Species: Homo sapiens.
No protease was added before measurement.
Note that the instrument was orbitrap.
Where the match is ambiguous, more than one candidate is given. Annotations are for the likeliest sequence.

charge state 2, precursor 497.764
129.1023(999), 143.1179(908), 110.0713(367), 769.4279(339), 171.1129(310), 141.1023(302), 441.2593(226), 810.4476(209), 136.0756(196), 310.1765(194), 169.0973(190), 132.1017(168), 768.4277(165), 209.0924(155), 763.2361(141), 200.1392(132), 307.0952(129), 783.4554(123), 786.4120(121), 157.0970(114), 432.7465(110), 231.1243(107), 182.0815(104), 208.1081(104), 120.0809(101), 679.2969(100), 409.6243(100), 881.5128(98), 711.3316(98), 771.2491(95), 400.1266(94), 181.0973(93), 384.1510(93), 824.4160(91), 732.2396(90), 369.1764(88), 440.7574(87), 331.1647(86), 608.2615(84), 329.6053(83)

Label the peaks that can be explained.
182.08 y1; 310.18 y2; 711.33 y6; 824.42 y7; 171.11 b2; 143.12 a2; 136.08 immonium Y

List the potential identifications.
#1 AVLDQSAKY (prob. 0.98)

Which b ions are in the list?
b2.

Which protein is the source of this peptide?
Rab11 family-interacting protein 5 (RAB11FIP5, Q9BXF6), residues 589 to 597.

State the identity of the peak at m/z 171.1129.
That peak, m/z 171.1129, is b2: the first 2 residues (AV), charge 1+.

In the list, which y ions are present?
y1, y2, y6 and y7.